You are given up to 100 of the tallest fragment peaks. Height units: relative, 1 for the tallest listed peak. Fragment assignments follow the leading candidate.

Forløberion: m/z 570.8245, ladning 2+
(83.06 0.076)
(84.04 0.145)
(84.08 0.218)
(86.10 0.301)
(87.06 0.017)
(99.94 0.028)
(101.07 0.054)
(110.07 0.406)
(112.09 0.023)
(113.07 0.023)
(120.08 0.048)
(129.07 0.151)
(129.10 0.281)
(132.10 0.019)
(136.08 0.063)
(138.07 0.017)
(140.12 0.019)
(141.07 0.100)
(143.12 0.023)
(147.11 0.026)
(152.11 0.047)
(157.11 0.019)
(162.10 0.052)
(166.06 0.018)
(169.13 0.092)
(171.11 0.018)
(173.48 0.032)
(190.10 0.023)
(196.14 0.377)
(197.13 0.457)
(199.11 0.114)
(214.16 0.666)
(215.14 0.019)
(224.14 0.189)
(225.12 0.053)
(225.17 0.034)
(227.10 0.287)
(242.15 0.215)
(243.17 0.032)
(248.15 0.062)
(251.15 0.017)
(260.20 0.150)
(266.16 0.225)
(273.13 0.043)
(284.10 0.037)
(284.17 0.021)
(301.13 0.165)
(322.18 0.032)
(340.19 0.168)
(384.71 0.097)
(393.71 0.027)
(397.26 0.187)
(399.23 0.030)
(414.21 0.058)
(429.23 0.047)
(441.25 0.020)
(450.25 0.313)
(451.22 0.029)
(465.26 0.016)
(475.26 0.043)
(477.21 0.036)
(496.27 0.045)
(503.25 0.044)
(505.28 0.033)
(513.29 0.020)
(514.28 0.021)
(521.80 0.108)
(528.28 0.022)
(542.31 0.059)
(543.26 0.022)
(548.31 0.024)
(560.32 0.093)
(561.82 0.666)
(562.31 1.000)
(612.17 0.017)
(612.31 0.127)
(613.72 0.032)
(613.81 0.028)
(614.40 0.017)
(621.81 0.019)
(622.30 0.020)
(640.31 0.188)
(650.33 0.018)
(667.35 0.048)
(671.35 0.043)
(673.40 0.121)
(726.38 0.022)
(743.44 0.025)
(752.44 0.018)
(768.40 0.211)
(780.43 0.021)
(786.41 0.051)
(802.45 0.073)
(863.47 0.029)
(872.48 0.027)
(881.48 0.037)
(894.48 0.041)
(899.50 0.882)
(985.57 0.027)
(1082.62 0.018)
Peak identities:
  132.10 y1+
  260.20 y2+
  397.26 y3+
  560.32 y4+
  673.40 y5+
  802.45 y6+
  899.50 y7+
  450.25 y7++
  242.15 b2+
  505.28 b8++
  243.17 y2-NH3+
  542.31 y4-H2O+
  881.48 y7-H2O+
  441.25 y7-H2O++
  224.14 b2-H2O+
  225.12 b2-NH3+
  322.18 b3-NH3+
  451.22 b4-NH3+
  726.38 b6-H2O+
  496.27 b8-H2O++
  101.07 a1+
  214.16 a2+
  561.82 prec-H2O++
  562.31 prec-NH3++
  199.11 int. PE-CO
  227.10 int. PE
  266.16 int. HK
  273.13 int. YH-CO
  301.13 int. YH
  340.19 int. LPE
  414.21 int. LYH
  429.23 int. YHK
  503.25 int. PELY
  543.26 int. ELYH
  640.31 int. PELYH
  768.40 int. PELYHK
  84.04 Imm-E-H2O
  84.08 Imm-K-NH3
  86.10 Imm-L/I
  110.07 Imm-H
  136.08 Imm-Y
Sequence: QLPELYHKI
How sure: 99%
Competing matches: -
Formula: C54H85N13O14
Intensity explained: 70%
Bond coverage: 7 of 8
Observed mass: 1139.634 Da
Residues whose order the peaks leave open: Q1-L2

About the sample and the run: This one is from Homo sapiens. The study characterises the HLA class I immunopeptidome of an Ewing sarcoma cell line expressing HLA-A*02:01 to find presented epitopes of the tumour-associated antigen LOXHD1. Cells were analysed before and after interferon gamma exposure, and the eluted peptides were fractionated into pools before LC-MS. Conditions of this sample: run type: fraction series; strain: SK-N-MC expressing HLA-A*02:01; material: cells; health: Ewing sarcoma; treatment: interferon gamma; dose: 100 IU/mL; time: 24 h; extract: HLA class I peptides (bb7.2 immunoprecipitation); fraction: 10. Digestion: none; peptides measured without protease treatment. Fragmentation by HCD; spectra measured on Orbitrap Fusion.